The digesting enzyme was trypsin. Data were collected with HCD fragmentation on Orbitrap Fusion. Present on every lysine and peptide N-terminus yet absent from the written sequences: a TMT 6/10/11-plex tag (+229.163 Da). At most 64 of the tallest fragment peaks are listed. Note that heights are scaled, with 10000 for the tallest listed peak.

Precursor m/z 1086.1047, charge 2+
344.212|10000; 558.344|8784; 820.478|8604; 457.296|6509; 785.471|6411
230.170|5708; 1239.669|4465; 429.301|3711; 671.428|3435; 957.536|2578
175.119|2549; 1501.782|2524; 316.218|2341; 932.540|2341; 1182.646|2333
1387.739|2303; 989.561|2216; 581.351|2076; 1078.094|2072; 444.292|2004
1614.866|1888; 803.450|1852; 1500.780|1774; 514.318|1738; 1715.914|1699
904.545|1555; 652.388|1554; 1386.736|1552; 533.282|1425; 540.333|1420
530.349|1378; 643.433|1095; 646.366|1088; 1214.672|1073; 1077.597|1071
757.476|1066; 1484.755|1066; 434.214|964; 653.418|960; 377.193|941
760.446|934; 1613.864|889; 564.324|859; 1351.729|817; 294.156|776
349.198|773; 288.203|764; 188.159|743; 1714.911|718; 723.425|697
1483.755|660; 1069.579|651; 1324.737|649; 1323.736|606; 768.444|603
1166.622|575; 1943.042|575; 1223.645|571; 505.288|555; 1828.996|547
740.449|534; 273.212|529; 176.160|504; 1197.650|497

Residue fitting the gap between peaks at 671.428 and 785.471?
Between the peaks lies a gap of 114.043, matching asparagine (N), for which the residue mass is 114.043.

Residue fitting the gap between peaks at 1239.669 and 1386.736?
The gap equals 147.067 and corresponds to phenylalanine (F), which has a residue mass of 147.068.

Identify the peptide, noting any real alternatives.
NLTLNFGPQHPAAHGVLR
Chance of being right: 99%

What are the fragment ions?
  175.119 y1
  230.170 cleaved tag
  288.203 y2
  294.156 int. HGV
  316.218 a1
  344.212 b1
  377.193 int. HPAA
  429.301 a2
  434.214 int. QHPA
  444.292 y4
  457.296 b2
  530.349 a3
  533.282 int. PAAHGV
  540.333 b3-H2O
  558.344 b3
  564.324 y5-NH3
  581.351 y5
  643.433 a4
  652.388 y6
  653.418 b4-H2O
  671.428 b4
  723.425 y7
  757.476 a5
  768.444 b5-NH3
  785.471 b5
  803.450 y8-NH3
  820.478 y8
  904.545 a6
  932.540 b6
  957.536 y9
  989.561 b7
  1069.579 b8-NH3
  1077.597 precursor-NH3²⁺
  1078.094 precursor-NH3²⁺ 13C
  1182.646 y11
  1197.650 b9-NH3
  1214.672 b9
  1239.669 y12
  1323.736 a10
  1324.737 a10 13C
  1351.729 b10
  1386.736 y13
  1387.739 y13 13C
  1483.755 y14-NH3
  1484.755 y14-NH3 13C
  1500.780 y14
  1501.782 y14 13C
  1613.864 y15
  1714.911 y16

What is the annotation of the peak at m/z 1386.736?
The peak at m/z 1386.736 is assigned to y13, which represents the last 13 residues (FGPQHPAAHGVLR), charge 1+.